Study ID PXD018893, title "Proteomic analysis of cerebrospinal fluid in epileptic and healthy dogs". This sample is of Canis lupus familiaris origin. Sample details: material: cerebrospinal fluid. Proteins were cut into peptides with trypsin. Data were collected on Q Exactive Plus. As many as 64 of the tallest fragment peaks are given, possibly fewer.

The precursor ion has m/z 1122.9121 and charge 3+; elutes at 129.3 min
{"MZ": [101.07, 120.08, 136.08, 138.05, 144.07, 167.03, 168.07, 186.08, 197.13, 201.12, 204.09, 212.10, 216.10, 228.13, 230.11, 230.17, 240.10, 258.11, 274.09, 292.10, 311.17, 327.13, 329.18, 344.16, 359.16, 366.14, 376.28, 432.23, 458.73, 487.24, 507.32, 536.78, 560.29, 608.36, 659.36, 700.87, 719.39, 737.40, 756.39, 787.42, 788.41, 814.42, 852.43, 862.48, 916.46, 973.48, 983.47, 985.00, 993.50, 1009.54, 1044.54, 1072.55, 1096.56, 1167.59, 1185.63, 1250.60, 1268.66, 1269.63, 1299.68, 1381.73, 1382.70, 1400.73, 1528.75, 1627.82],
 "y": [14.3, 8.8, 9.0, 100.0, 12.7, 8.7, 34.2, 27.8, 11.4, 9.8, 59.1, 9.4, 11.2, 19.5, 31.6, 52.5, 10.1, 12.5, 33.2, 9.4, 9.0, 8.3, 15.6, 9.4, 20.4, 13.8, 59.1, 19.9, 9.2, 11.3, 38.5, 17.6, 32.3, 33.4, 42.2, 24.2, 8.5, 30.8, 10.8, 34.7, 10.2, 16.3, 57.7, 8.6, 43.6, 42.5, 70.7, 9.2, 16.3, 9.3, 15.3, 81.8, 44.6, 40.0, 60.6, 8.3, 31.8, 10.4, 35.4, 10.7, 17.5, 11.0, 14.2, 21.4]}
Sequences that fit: {"[+229.1629]-SDQVQEGVLNTQVTQELTALMDETMK[+229.1629]": 0.99}
Formula: C136[13C]8H242N34[15N]2O51S2; Error: +1.3 ppm; Measured neutral mass: 3365.714 Da; Termini: one end was not made by the enzyme
Fragment annotation:
mz,ion
376.28,y1
507.32,y2
608.36,y3
737.40,y4
852.43,y5
983.47,y6
1096.56,y7
1167.59,y8
1268.66,y9
1381.73,y10
432.23,b2
560.29,b3
659.36,b4
787.42,b5
916.46,b6
973.48,b7
1072.55,b8
1185.63,b9
1299.68,b10
1400.73,b11
719.39,y4-H2O
1382.70,b11-H2O
201.12,int(VT)
216.10,int(NT)
228.13,int(QV)
230.11,int(TQ)
240.10,int(QE-H2O)
258.11,int(QE)
311.17,int(LNT-H2O)
329.18,int(LNT)
344.16,int(NTQ)
359.16,int(TQE)
101.07,Q immonium
230.17,tag ion